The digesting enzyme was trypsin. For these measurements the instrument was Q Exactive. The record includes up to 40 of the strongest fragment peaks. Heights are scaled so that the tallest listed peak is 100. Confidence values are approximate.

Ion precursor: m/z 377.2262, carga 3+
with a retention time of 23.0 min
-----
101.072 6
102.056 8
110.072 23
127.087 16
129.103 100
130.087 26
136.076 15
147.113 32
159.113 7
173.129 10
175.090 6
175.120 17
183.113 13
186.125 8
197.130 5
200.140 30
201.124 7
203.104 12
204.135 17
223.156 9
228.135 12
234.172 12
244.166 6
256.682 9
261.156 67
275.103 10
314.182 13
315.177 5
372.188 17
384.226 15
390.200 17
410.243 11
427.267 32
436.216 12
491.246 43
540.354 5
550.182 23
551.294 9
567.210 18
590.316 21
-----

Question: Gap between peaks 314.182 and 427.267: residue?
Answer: The separation is 113.085, consistent with leucine or isoleucine (L/I) at residue mass 113.084.

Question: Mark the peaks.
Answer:
mz,ion
147.113,y1
204.135,y2
261.156,y3
390.200,y4
491.246,y5
590.316,y6
200.140,b2
314.182,b3
427.267,b4
540.354,b5
129.103,y1-H2O
130.087,y1-NH3
186.125,y2-H2O
372.188,y4-H2O
183.113,b2-NH3
410.243,b4-NH3
173.129,int VT-CO
201.124,int VT
228.135,int NL
102.056,imm E

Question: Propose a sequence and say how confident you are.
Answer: {"AKNLIVTEGGK": "almost certain, 99%"}

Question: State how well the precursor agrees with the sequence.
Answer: That is an error of +5.7 ppm, since the calculated m/z is 377.2240.

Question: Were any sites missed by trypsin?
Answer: 1: after K2.

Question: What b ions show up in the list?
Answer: b2, b3, b4 and b5.

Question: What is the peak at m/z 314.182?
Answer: Assignment for m/z 314.182: b3, i.e. the first 3 residues (AKN), charge 1+.